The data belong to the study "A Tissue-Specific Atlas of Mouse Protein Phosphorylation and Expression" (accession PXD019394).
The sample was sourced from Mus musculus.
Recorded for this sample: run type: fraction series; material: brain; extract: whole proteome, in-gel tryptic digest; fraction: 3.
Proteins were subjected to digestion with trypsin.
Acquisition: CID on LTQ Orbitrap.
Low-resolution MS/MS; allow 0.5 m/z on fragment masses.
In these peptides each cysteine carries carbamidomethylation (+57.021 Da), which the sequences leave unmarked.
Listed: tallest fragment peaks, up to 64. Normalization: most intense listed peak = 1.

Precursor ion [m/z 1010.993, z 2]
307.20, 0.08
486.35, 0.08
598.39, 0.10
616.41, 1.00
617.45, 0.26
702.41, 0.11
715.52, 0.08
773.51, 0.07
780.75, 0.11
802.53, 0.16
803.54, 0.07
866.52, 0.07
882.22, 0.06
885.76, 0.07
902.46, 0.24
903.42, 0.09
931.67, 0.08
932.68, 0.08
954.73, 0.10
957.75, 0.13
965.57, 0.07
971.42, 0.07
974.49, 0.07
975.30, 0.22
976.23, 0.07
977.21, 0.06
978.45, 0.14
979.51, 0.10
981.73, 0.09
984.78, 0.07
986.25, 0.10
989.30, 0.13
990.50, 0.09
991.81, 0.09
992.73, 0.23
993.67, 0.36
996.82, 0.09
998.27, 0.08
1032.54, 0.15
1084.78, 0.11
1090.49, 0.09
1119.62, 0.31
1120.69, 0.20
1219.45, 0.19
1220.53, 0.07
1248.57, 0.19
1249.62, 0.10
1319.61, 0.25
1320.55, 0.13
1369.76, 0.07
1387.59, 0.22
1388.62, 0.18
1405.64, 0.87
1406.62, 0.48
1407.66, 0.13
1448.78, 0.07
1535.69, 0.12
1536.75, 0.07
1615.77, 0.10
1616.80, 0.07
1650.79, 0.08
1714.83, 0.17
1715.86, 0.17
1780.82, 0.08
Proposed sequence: LKEDSEAESTESVPLVCK
Estimated confidence: 0.99
Intensity explained: 69%; Backbone bonds with an ion: 14 of 17; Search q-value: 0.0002; Species: Mus musculus; Residues whose order the peaks leave open: K2-E3, P14-L15, C17-K18
Fragment assignments: 307.20 y(2), 486.35 b(4), 598.39 y(5)-H2O, 616.41 y(5), 617.45 y(5)+i, 702.41 b(6), 715.52 y(6), 773.51 b(7), 802.53 y(7), 803.54 y(7)+i, 902.46 b(8), 903.42 b(8)+i, 931.67 y(8), 954.73 y(17)^2, 971.42 b(9)-H2O, 989.30 b(9), 1032.54 y(9), 1090.49 b(10), 1119.62 y(10), 1120.69 y(10)+i, 1219.45 b(11), 1220.53 b(11)+i, 1248.57 y(11), 1249.62 y(11)+i, 1319.61 y(12), 1320.55 y(12)+i, 1387.59 b(13)-H2O, 1405.64 b(13), 1406.62 b(13)+i, 1448.78 y(13), 1535.69 y(14), 1536.75 y(14)+i, 1615.77 b(15), 1616.80 b(15)+i, 1650.79 y(15), 1714.83 b(16), 1715.86 b(16)+i